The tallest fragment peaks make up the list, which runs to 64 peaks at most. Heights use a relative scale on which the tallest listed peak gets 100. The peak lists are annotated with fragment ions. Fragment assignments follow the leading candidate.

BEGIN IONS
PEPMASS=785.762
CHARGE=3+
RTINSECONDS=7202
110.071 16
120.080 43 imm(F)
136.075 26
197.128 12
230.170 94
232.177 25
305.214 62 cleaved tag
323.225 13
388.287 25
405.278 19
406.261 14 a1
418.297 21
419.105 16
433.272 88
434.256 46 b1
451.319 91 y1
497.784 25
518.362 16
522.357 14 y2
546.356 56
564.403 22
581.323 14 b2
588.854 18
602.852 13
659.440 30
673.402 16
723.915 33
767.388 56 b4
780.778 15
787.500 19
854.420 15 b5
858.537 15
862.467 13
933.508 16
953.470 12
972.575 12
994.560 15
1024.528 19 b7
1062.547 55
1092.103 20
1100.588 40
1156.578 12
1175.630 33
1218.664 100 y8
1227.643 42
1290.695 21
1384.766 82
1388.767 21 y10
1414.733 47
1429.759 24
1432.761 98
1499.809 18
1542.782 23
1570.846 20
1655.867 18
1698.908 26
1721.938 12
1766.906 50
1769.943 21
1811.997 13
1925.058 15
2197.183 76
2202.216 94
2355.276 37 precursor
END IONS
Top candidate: [+304.2071]-EFADSLGIPFLETSAK[+304.2071] plus a sodium ion in place of a proton (+21.982 Da), site not determined
Assignment confidence: strong
Runners-up: none found
From protein: Ras-related protein Rab-1A (Rab1a, P62821) | Location: 141-156 | Organism: Mus musculus

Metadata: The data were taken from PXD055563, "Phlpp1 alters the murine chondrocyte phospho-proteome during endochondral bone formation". The sample was prepared from Mus musculus. The sample: material: chondrocytes; extract: total protein (unenriched); fraction: 09. Peptides were produced with trypsin as the protease. For these measurements the instrument was Orbitrap Fusion Lumos.